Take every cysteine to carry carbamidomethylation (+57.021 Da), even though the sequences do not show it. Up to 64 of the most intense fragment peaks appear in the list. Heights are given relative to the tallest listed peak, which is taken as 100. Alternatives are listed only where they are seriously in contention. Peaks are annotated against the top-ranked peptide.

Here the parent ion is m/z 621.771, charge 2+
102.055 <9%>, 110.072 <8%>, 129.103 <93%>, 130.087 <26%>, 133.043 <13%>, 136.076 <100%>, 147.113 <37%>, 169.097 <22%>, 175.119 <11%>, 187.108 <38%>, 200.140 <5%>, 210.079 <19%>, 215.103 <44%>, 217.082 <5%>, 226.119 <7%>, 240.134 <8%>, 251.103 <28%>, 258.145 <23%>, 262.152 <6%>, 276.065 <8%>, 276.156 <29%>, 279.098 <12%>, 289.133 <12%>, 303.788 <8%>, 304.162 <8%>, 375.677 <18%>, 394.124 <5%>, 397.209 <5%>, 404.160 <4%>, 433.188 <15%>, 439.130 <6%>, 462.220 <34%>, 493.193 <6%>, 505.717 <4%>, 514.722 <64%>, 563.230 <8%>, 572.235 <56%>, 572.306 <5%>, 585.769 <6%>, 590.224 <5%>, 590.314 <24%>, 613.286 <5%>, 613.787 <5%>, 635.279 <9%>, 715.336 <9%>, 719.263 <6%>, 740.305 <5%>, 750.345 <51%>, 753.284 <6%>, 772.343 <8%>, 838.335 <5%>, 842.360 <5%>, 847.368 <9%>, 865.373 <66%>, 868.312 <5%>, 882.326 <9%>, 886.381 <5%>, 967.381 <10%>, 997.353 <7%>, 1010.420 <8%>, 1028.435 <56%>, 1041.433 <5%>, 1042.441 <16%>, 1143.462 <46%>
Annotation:
y(1) +K: 147.113
y(2) +E: 276.156
y(4) +GE: 462.220
y(5) +K: 590.314
y(6) +C: 750.345
y(6)(2+): 375.677
y(7) +D: 865.373
y(7)(2+): 433.188
y(8) +Y: 1028.435
y(8)(2+): 514.722
y(9) +D: 1143.462
y(9)(2+): 572.235
b(2) +VD: 215.103
b(4) +YD: 493.193
b(7) +CKG: 838.335
b(8) +E: 967.381
y(1)-18: 129.103
y(1)-17: 130.087
y(2)-18: 258.145
y(5)-18: 572.306
y(7)-18: 847.368
y(8)-18: 1010.420
y(8)-18(2+): 505.717
y(9)-18(2+): 563.230
a(2): 187.108
DY-28 internal: 251.103
DC internal: 276.065
DY internal: 279.098
CK internal: 289.133
DYD internal: 394.124
DCK internal: 404.160
YDC internal: 439.130
imm(E): 102.055
imm(C(cam)): 133.043
imm(Y): 136.076
First choice: VDYDCKGEEK
Est. probability: 99%
Competing matches: -
Modifications: only the fixed ones
Chemical formula: C51H79N13O21S
Intensity explained: 81%
From protein: Neurogenic locus notch homolog protein 1-like isoform X1 (LOC116305499, A0A6P8IW82)
Cleavage: one end was not made by the enzyme

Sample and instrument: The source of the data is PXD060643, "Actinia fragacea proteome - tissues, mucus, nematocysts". Species sampled: Actinia fragacea. Digestion: trypsin. Fragmentation was carried out by HCD, with Q Exactive HF as the instrument.